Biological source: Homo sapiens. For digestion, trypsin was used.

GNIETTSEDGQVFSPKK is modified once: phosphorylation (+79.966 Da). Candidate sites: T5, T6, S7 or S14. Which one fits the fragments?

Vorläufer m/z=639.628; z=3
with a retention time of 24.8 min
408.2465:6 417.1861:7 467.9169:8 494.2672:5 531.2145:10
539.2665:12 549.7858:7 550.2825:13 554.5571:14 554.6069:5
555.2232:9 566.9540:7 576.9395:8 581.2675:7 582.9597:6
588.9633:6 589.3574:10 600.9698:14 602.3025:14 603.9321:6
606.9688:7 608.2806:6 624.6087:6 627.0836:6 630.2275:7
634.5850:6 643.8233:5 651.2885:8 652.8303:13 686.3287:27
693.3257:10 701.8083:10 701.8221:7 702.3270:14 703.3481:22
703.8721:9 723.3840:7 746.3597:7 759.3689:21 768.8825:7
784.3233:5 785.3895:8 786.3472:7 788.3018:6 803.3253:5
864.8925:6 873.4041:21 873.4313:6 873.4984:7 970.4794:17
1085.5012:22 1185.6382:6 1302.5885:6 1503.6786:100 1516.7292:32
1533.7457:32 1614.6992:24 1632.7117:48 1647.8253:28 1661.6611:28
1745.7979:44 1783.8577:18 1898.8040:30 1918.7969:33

y(5) at 686.3287, y(8) at 970.4794 and y(9) at 1085.5012 can be explained by S14 but not by S7. It is S14, and not T6, that fits y(5) at 686.3287, y(8) at 970.4794 and y(9) at 1085.5012. y(5) at 686.3287, y(8) at 970.4794 and y(9) at 1085.5012 can be explained by S14 but not by T5. The modification lies on S14, hence GNIETTSEDGQVFS[+79.9663]PKK.

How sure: 99%
Peak annotations:
  1503.68 y(13)
  1632.71 y(14)
  1745.80 y(15)
  1647.83 y(15)-98
  686.33 y(5)
  1614.70 y(14)-18
  703.35 y(13)-98^2
  1085.50 y(9)
  873.40 y(15)^2
  970.48 y(8)
  602.30 y(11)-98^2
  652.83 y(12)-98^2
  539.27 y(4)
  785.39 y(6)
  651.29 y(11)^2
  701.82 y(12)^2
  606.97 parent-98^3
  864.89 y(15)-17^2
  408.25 y(7)-98^2
  494.27 y(9)-98^2